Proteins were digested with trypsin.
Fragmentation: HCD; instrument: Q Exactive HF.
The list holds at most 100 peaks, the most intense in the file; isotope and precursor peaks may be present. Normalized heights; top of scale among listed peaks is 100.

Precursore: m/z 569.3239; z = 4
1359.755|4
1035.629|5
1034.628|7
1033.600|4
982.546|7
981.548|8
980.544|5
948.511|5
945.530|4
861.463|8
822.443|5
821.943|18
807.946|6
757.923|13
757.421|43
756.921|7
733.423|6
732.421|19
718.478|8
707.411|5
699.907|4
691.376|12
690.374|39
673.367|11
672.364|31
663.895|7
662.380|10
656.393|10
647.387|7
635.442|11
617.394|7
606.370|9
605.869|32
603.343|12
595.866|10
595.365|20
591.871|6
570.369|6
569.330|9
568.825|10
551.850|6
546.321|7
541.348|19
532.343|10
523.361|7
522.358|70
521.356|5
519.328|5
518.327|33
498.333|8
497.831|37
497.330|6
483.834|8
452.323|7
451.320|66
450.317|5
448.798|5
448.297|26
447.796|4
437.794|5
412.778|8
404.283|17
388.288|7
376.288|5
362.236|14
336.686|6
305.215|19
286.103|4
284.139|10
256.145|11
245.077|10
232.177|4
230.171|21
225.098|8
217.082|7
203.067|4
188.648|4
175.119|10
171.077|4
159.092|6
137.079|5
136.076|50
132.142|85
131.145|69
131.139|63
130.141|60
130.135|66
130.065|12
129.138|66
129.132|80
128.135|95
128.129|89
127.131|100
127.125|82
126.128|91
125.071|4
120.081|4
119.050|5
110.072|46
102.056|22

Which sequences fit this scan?
[TMTpro]-VNVDESHSLDRPGLK[TMTpro] [confident]

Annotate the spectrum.
* 127.131 = tag reporter
* 128.135 = tag reporter
* 126.128 = tag reporter
* 128.129 = tag reporter
* 132.142 = tag reporter
* 127.125 = tag reporter
* 129.132 = tag reporter
* 131.145 = tag reporter
* 451.320 = y1
* 130.135 = tag reporter
* 129.138 = tag reporter
* 131.139 = tag reporter
* 130.141 = tag reporter
* 110.072 = immonium H
* 518.327 = b2
* 102.056 = immonium E
* 595.365 = y8^2+
* 305.215 = tag ion
* 732.421 = b4
* 404.283 = b1
* 595.866 = y8^2+ isotope
* 861.463 = b5
* 718.478 = y4
* 452.323 = y1 isotope
* 617.394 = b3
* 663.895 = y9^2+
* 551.850 = y7^2+
* 733.423 = b4 isotope
* 437.794 = y5^2+
* 519.328 = b2 isotope
* 707.411 = y10^2+
* 376.288 = a1

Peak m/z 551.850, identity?
The ion observed at m/z 551.850 is y7^2+. It represents the last 7 residues (LDRPGLK), charge 2+.

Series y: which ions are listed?
y1, y4, y5, y7, y8, y9 and y10.

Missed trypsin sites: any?
No missed cleavages.